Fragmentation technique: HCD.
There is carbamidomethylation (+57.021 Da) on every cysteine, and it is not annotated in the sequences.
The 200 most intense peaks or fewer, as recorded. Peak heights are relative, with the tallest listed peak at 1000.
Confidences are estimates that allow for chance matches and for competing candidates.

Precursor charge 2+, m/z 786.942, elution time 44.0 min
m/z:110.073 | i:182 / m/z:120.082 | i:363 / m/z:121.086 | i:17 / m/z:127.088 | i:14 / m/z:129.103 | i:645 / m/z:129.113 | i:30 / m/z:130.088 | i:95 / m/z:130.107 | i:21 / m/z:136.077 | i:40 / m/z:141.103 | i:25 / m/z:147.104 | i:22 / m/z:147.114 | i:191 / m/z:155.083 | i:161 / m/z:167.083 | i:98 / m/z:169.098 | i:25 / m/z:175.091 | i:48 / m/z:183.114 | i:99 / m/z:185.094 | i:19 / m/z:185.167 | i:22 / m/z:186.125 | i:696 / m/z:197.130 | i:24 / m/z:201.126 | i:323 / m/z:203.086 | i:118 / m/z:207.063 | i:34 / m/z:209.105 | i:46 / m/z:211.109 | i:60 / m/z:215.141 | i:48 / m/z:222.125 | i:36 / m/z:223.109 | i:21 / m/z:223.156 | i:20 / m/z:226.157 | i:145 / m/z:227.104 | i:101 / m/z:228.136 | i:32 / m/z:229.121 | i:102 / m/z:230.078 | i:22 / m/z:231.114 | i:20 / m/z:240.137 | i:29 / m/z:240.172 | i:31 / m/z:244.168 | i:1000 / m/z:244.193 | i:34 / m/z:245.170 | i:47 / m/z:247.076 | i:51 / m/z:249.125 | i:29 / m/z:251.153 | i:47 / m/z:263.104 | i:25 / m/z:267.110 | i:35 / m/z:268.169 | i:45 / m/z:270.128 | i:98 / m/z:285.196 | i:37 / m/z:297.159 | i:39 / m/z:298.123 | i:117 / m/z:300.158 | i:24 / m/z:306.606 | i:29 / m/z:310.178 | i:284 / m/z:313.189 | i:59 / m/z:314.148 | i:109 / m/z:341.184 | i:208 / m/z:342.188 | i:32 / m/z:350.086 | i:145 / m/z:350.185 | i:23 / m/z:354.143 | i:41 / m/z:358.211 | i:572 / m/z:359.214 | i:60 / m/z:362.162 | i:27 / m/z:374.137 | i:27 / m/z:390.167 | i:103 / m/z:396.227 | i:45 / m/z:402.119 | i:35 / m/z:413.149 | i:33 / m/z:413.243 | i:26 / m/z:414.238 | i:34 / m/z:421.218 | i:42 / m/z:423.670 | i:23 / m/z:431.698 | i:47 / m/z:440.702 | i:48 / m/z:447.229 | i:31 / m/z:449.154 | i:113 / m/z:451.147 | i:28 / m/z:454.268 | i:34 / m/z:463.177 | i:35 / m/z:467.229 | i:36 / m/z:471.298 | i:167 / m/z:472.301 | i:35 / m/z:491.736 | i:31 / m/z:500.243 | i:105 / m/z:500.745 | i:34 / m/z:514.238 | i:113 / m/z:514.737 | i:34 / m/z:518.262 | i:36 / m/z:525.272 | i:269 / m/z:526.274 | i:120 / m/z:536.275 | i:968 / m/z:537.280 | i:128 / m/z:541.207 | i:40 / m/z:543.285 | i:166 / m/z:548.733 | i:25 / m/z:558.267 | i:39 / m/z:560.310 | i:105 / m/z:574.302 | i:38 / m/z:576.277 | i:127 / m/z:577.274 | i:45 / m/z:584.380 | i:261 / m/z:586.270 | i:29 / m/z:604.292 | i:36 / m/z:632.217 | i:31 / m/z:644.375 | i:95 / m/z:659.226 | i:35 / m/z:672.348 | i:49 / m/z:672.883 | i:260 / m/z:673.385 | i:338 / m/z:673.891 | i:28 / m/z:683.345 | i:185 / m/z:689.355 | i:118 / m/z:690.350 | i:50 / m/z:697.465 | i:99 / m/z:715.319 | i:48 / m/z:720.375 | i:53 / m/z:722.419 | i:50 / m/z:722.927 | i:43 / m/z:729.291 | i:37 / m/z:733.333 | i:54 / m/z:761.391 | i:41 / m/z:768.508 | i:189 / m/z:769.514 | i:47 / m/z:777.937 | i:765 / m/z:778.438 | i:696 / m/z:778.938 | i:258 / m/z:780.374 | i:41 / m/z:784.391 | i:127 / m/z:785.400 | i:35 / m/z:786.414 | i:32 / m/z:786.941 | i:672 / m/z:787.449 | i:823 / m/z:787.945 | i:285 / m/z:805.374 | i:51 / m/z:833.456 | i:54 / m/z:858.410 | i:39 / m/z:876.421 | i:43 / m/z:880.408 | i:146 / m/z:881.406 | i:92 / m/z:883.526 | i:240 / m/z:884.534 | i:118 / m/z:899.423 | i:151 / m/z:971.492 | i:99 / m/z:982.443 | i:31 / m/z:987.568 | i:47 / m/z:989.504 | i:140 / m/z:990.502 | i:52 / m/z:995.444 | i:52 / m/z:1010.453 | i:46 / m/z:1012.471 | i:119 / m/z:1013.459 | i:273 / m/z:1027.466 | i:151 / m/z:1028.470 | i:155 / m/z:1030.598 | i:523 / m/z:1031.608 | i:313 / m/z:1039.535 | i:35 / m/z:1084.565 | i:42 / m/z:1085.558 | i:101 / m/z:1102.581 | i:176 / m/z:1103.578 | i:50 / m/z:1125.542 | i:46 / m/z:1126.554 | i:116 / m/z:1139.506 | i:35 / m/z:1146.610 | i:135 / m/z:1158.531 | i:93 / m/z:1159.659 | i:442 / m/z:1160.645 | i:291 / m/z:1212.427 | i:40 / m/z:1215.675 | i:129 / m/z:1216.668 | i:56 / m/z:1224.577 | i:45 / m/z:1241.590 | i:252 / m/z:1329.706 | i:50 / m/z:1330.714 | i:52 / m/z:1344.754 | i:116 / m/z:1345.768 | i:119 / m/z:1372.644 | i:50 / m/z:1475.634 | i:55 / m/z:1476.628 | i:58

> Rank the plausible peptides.
EVGKEFDAILINPK [confident, 99%]

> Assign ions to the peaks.
147.114 is y1 +K | 244.168 is y2 +P | 358.211 is y3 +N | 471.298 is y4 +I | 584.380 is y5 +L | 697.465 is y6 +I | 768.508 is y7 +A | 883.526 is y8 +D | 1030.598 is y9 +F | 1159.659 is y10 +E | 644.375 is y11 2+ +K | 1344.754 is y12 +G | 672.883 is y12 2+ | 722.419 is y13 2+ +V | 229.121 is b2 +EV | 414.238 is b4 +GK | 543.285 is b5 +E | 805.374 is b7 +FD | 876.421 is b8 +A | 989.504 is b9 +I | 1102.581 is b10 +L | 1215.675 is b11 +I | 1329.706 is b12 +N | 129.103 is y1-H2O | 130.088 is y1-NH3 | 226.157 is y2-H2O | 341.184 is y3-NH3 | 454.268 is y4-NH3 | 211.109 is b2-H2O | 396.227 is b4-H2O | 525.272 is b5-H2O | 672.348 is b6-H2O | 858.410 is b8-H2O | 971.492 is b9-H2O | 1084.565 is b10-H2O | 1085.558 is b10-NH3 | 201.126 is a2 | 777.937 is precursor-H2O 2+ | 786.941 is precursor 2+ | 186.125 is internal GK | 228.136 is internal IN | 263.104 is internal FD | 285.196 is internal VGK | 300.158 is internal DAI | 413.243 is internal DAIL | 447.229 is internal FDAI | 120.082 is imm F | 121.086 is imm F iso1 | 130.107 is y1-H2O iso1 | 245.170 is y2 iso1 | 342.188 is y3-NH3 iso1 | 359.214 is y3 iso1 | 472.301 is y4 iso1 | 526.274 is b5-H2O iso1 | 673.385 is y12 2+ iso1 | 673.891 is y12 2+ iso2 | 722.927 is y13 2+ iso1 | 769.514 is y7 iso1 | 778.438 is precursor-H2O 2+ iso1 | 778.938 is precursor-H2O 2+ iso2 | 787.449 is precursor 2+ iso1 | 787.945 is precursor 2+ iso2 | 884.534 is y8 iso1 | 990.502 is b9 iso1 | 1031.608 is y9 iso1 | 1103.578 is b10 iso1 | 1216.668 is b11 iso1 | 1330.714 is b12 iso1 | 1345.768 is y12 iso1

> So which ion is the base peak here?
m/z 244.168 corresponds to y2, i.e. the last 2 residues (PK), charge 1+.

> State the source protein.
Guanine deaminase (GDA, Q9Y2T3), residues 390 to 403.

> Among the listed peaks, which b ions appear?
b2, b4, b5, b7, b8, b9, b10, b11 and b12.